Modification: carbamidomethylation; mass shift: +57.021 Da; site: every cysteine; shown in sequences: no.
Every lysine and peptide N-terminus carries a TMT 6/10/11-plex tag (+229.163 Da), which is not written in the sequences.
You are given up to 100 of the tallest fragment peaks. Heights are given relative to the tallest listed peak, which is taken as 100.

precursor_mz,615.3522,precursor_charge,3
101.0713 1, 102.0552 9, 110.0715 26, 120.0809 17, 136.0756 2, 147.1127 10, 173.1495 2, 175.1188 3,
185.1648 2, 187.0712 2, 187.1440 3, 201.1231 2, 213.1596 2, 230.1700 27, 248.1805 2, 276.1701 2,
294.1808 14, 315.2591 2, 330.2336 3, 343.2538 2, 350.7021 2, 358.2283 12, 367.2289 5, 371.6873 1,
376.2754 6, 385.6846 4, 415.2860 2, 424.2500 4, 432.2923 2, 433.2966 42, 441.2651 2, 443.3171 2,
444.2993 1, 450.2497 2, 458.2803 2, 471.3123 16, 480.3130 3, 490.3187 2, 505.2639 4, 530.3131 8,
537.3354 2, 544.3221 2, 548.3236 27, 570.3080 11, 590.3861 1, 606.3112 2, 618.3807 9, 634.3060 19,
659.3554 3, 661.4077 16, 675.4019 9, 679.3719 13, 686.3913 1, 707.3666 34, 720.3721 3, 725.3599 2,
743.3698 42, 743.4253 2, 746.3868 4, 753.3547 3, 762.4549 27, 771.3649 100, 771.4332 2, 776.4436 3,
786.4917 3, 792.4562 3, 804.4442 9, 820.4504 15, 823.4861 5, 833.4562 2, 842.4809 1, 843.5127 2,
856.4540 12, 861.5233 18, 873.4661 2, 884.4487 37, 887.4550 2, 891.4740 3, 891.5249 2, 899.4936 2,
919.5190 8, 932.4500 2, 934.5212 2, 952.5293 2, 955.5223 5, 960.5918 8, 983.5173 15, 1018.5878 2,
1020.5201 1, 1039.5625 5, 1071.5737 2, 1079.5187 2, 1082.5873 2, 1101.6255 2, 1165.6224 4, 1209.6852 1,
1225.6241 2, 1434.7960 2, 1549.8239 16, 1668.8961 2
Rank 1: M[Oxidation]QEHLVVTLDGK
Confidence: almost certain, 98%
PTMs: oxidation on M1; Mass error: +3.7 ppm; Intensity explained: 68%; Protein match: Putative formate dehydrogenase SAV2309 (SAV2309, Q931G2); Protein's organism: Staphylococcus aureus; Measured neutral mass: 1843.035 Da; Order not fixed by the main ion series: M1-Q2
Peak annotations: Imm-Q (101.07), Imm-E (102.06), Imm-H (110.07), LV-28 internal (185.16), VT internal (201.12), LV internal (213.16), cleaved tag (230.17), y1 (376.28), y2-18 (415.29), y2 (433.30), b2-64 (441.27), b2 (505.26), y3-18 (530.31), y3 (548.32), b3-64 (570.31), a3 (606.31), b3 (634.31), y4 (661.41), b4-64 (707.37), a4 (743.37), b4-18 (753.35), y5 (762.45), b4 (771.36), b5-64 (820.45), y6-18 (843.51), a5 (856.45), y6 (861.52), b5 (884.45), b6-64 (919.52), a6 (955.52), y7 (960.59), b6 (983.52), b7-64 (1018.59), b7 (1082.59), b8-18 (1165.62)

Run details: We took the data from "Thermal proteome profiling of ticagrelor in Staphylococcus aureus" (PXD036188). The sample derives from Staphylococcus aureus. Conditions of this sample: tmt mix: ticagrelor doses and temperatures (2D thermal proteome profiling). Cleaved with trypsin. Instrument of acquisition: Q Exactive.